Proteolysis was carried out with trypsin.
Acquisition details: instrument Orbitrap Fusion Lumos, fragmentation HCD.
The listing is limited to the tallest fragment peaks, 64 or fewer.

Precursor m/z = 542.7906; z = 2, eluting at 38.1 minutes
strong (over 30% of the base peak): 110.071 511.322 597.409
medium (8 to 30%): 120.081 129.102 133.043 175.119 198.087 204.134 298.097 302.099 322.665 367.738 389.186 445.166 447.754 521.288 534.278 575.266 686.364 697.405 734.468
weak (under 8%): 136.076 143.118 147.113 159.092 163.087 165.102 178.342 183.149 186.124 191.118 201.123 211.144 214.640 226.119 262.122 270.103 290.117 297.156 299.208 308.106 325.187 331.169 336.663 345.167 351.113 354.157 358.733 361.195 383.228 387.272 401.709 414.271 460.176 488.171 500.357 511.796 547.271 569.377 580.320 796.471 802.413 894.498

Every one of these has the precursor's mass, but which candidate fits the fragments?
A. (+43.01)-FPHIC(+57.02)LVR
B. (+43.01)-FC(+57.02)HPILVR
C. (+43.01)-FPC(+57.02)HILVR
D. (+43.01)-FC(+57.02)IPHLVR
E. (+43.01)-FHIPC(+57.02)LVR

Answer: B ((+43.01)-FC(+57.02)HPILVR). Number of matched b and y ions: 4 for A, 11 for B, 5 for C, 7 for D and 4 for E.

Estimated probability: 0.85
Peak identities: immonium H 110.071; immonium F 120.081; immonium C(cam) 133.043; a1 163.087; y1 175.119; internal PI-CO 183.149; internal PI 211.144; internal C(+57.02)H-CO 270.103; internal C(+57.02)H 298.097; y5(2+) 299.208; b2 351.113; y6(2+) 367.738; y3 387.272; y7(2+) 447.754; a3 460.176; b3 488.171; y4 500.357; prec-NH3(2+) 534.278; y5 597.409; y6 734.468; y7 894.498